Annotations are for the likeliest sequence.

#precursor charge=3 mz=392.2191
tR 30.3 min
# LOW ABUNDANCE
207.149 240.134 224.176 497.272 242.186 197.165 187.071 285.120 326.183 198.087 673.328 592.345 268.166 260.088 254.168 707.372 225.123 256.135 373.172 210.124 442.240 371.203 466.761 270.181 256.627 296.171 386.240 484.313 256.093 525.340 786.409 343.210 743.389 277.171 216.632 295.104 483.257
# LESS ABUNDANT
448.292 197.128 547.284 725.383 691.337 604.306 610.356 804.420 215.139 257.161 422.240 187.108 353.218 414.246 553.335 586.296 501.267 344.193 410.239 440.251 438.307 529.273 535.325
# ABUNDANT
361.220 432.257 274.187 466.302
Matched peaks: 187.071 = int. DA; 187.108 = int. SV; 215.139 = a2; 216.632 = y4++; 225.123 = b2-H2O; 242.186 = int. LK; 257.161 = y2-NH3; 260.088 = int. SGD; 274.187 = y2; 277.171 = b5-H2O++; 343.210 = y3-H2O; 344.193 = y3-NH3; 353.218 = b3-H2O; 361.220 = y3; 373.172 = int. LSGD; 386.240 = int. KLSG; 414.246 = y4-H2O; 432.257 = y4; 466.302 = b4-H2O; 466.761 = y9++; 484.313 = b4; 529.273 = y5-H2O; 547.284 = y5; 553.335 = b5-H2O; 586.296 = y6-H2O; 604.306 = y6; 610.356 = b6-H2O; 673.328 = y7-H2O; 691.337 = y7; 725.383 = b7-H2O; 743.389 = b7; 786.409 = y8-H2O; 804.420 = y8
Top hit: ELKLSGDASVR (0.99)
Mass error: +0.1 ppm | Cleavages seen: 8 of 10 | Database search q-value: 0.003 | Termini: one end was not made by the enzyme | Stretches of unproven order: E1-L2, V10-R11

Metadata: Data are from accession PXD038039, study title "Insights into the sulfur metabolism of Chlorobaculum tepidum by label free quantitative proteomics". The sample material stems from Chlorobaculum tepidum TLS. Sample details: material: extracellular sulfur globules; time: 40 hours post incubation. Cleaved with trypsin. MS2 fragmentation method: HCD.